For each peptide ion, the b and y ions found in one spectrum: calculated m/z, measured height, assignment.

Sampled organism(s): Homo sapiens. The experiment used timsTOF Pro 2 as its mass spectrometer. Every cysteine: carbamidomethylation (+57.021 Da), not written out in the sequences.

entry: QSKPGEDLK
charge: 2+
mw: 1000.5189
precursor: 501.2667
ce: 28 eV
productMz: [216.098,260.197,344.193,375.224,441.246,498.267,504.266,561.288,627.310,658.341,742.337,786.436,855.421,873.468]
rel: [7,59,13,20,12,6,5,31,13,100,45,25,13,12]
label: ["b2","y2","b3","y3","b4","b5","y4","y5","b6","y6","b7","y7","b8","y8"]

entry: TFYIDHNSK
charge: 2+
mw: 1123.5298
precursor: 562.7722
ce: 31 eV
productMz: [234.145,249.123,348.188,412.187,485.247,525.271,600.274,640.298,713.358,777.357,876.421,891.400,978.432,1023.489]
rel: [11,16,7,17,26,7,49,11,70,4,100,6,2,4]
label: ["y2","b2","y3","b3","y4","b4","y5","b5","y6","b6","y7","b7","b8","y8"]

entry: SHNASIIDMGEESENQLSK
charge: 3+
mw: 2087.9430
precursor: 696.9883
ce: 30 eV
productMz: [234.145,339.141,347.229,362.193,410.178,467.727,497.210,513.737,532.249,589.330,610.294,626.280,683.793,686.296,718.373,723.378,740.335,805.405,807.839,838.405,840.393,871.868,928.410,932.933,934.448,969.446,1026.467,1063.490,1120.512,1155.510,1366.579]
rel: [87,21,54,97,73,100,68,81,32,61,76,74,56,26,61,45,25,59,54,64,22,47,35,68,90,10,20,10,19,46,24]
label: ["y2","b3","y3","b7(2+)","b4","y8(2+)","b5","b10(2+)","y9(2+)","y5","b6","y11(2+)","y12(2+)","b13(2+)","y6","b7","y13(2+)","y7","b15(2+)","b8","y15(2+)","b16(2+)","b17(2+)","y17(2+)","y8","b9","b10","y9","y10","b11","y12"]

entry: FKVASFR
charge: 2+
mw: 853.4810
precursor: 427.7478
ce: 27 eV
productMz: [276.171,322.187,375.239,409.219,446.276,480.257,533.308,579.325,680.377,707.420]
rel: [3,4,4,9,6,44,7,100,6,19]
label: ["b2","y2","b3","y3","b4","y4","b5","y5","b6","y6"]

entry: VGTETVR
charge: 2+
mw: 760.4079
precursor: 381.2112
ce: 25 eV
productMz: [375.235,488.235,504.278,587.304,605.325,662.347]
rel: [16,15,29,11,19,100]
label: ["y3","b5","y4","b6","y5","y6"]

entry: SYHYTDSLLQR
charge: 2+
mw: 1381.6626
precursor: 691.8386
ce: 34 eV
productMz: [388.162,416.262,529.346,551.225,616.378,652.273,731.405,767.299,832.452,854.332,967.416,995.516,1080.500,1132.575,1208.558]
rel: [43,17,15,25,23,13,15,20,100,20,6,51,3,7,8]
label: ["b3","y3","y4","b4","y5","b5","y6","b6","y7","b7","b8","y8","b9","y9","b10"]

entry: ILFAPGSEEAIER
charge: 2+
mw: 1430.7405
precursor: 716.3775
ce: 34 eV
productMz: [227.175,304.162,374.244,417.246,445.281,488.283,542.334,599.355,617.325,686.387,746.368,815.430,833.400,890.421,944.472,987.474,1015.509,1058.511,1205.580,1318.664]
rel: [27,6,65,3,67,8,5,6,8,4,7,3,5,18,1,100,4,25,19,4]
label: ["b2","y2","b3","y3","b4","y4","b5","b6","y5","b7","y6","b8","y7","y8","b9","y9","b10","y10","y11","y12"]

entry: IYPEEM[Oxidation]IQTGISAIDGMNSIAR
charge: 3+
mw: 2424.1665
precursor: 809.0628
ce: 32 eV
productMz: [246.156,277.155,359.240,432.206,446.272,488.748,503.250,524.266,560.315,567.782,624.324,632.293,652.835,691.356,703.359,748.377,767.388,823.930,863.404,897.448,976.488,1026.490,1047.525,1075.017,1121.518,1134.557,1304.663]
rel: [13,14,12,18,15,26,15,15,18,33,17,18,19,31,11,75,32,24,100,8,53,10,16,12,6,10,2]
label: ["y2","b2","y3","y8(2+)","y4","y9(2+)","b4","y10(2+)","y5","y11(2+)","y12(2+)","b5","y13(2+)","y6","y14(2+)","y7","y15(2+)","y16(2+)","y8","y17(2+)","y9","y19(2+)","y10","y20(2+)","b9","y11","y13"]

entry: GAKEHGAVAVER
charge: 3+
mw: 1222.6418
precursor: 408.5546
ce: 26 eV
productMz: [257.161,262.135,287.171,290.646,304.162,326.164,351.201,375.698,386.203,403.230,411.217,419.730,474.267,484.251,523.262,548.299,573.336,580.284,583.817,644.373,651.321,701.394,750.389,821.426,838.453,920.495,967.496]
rel: [11,14,17,22,17,20,13,36,15,33,8,17,100,16,46,34,79,18,21,37,36,56,26,14,11,17,2]
label: ["b3","b5(2+)","y5(2+)","b6(2+)","y2","b7(2+)","y7(2+)","b8(2+)","b4","y3","b9(2+)","y8(2+)","y4","y9(2+)","b5","y10(2+)","y5","b6","y11(2+)","y6","b7","y7","b8","b9","y8","b10","y9"]

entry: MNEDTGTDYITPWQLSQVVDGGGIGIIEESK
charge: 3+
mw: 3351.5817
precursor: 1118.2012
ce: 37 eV
productMz: [492.230,605.314,718.398,775.420,794.415,850.957,888.504,945.525,1002.547,1027.367,1056.552,1059.568,1107.076,1140.451,1163.618,1174.595,1241.499,1273.663,1372.732]
rel: [68,28,11,55,44,57,77,52,47,13,52,40,100,61,30,68,71,29,59]
label: ["y4","y5","y6","y7","y16(2+)","y17(2+)","y8","y9","y10","b9","y20(2+)","y11","y21(2+)","b10","y22(2+)","y12","b11","y13","y14"]